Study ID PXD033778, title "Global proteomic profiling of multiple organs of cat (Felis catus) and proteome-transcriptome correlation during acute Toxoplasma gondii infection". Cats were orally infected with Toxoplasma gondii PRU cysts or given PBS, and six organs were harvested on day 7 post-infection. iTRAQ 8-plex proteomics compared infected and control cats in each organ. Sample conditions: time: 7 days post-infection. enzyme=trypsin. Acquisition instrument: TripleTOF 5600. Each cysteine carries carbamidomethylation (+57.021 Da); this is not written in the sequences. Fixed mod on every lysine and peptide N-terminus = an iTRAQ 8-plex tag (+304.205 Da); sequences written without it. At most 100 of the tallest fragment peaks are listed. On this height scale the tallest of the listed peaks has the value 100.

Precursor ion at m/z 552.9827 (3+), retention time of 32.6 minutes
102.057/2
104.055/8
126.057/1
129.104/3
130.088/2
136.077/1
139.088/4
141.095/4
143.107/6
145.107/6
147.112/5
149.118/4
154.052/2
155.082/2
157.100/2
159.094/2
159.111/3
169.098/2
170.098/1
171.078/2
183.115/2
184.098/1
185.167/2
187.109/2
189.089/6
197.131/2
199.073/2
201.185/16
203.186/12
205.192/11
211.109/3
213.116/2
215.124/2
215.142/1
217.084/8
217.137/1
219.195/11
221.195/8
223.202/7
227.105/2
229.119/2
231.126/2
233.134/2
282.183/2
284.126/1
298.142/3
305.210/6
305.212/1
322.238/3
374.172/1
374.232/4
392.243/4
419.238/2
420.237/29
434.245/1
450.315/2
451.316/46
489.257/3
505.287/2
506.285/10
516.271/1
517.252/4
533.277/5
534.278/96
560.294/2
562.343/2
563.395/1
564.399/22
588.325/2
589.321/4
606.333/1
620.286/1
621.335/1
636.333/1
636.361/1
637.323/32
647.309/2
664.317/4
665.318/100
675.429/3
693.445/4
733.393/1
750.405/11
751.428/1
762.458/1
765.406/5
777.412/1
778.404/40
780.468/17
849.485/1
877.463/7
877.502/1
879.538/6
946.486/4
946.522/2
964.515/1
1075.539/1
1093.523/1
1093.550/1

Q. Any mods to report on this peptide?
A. Negative.

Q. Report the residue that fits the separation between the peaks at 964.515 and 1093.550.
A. The step is 129.035; glutamate (E) has residue mass 129.043 and matches it.

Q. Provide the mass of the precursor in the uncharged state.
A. Take the m/z, subtract 1.00728, multiply what remains by 3, and you get 1655.926 Da.

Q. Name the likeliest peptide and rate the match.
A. {"DNMLVSELK": "firm"}

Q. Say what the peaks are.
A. 104.055 [Imm-M] | 305.212 [cleaved tag] | 392.243 [a1] | 420.237 [b1] | 451.316 [y1] | 506.285 [a2] | 516.271 [b2-H2O] | 517.252 [b2-NH3] | 534.278 [b2] | 562.343 [y7(2+)] | 564.399 [y2] | 637.323 [a3] | 647.309 [b3-H2O] | 665.318 [b3] | 675.429 [y3-H2O] | 693.445 [y3] | 750.405 [a4] | 762.458 [y4-H2O] | 778.404 [b4] | 780.468 [y4] | 877.463 [b5] | 879.538 [y5] | 946.486 [b6-H2O] | 964.515 [b6] | 1075.539 [b7-H2O] | 1093.550 [b7]

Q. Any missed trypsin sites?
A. No missed cleavages.

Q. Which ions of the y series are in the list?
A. y1, y2, y3, y4, y5 and y7.

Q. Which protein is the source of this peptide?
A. Ubiquitin-like protein ISG15 (ISG15, B3IX46), residues 21 to 29.